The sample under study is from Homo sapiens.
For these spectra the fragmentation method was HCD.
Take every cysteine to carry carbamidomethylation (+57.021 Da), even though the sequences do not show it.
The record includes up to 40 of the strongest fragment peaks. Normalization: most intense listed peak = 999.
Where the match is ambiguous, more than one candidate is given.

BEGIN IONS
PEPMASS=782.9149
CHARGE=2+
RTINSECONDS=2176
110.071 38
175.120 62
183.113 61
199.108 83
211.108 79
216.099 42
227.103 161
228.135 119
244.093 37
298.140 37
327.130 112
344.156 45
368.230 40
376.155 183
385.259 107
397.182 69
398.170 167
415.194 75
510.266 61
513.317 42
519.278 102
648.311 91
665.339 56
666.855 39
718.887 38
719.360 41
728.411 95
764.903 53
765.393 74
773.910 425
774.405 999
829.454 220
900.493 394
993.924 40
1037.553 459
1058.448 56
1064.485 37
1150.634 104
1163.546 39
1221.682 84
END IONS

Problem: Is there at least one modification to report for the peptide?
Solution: The answer is no.

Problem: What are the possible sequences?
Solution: QSQALHATSQQPLR (very strong, 99%)

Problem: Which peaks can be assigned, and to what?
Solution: y_1 = 175.120 | y_3 = 385.259 | y_4 = 513.317 | y_6 = 728.411 | y_7 = 829.454 | y_8 = 900.493 | y_9 = 1037.553 | y_9^2 = 519.278 | y_10 = 1150.634 | y_11 = 1221.682 | y_13^2 = 718.887 | b_2 = 216.099 | b_3 = 344.156 | b_4 = 415.194 | b_6 = 665.339 | y_3-NH3 = 368.230 | y_12-NH3^2 = 666.855 | b_3-NH3 = 327.130 | b_4-H2O = 397.182 | b_4-NH3 = 398.170 | b_5-H2O = 510.266 | b_6-NH3 = 648.311 | b_7-NH3 = 719.360 | b_11-NH3 = 1163.546 | precursor-H2O^2 = 773.910 | precursor-NH3^2 = 774.405 | immonium H = 110.071

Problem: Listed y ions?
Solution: y1, y3, y4, y6, y7, y8, y9, y10, y11 and y13.

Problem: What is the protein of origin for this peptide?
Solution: Septin-8 (SEPTIN8, Q92599), residues 409 to 422.

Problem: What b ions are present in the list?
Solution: b2, b3, b4 and b6.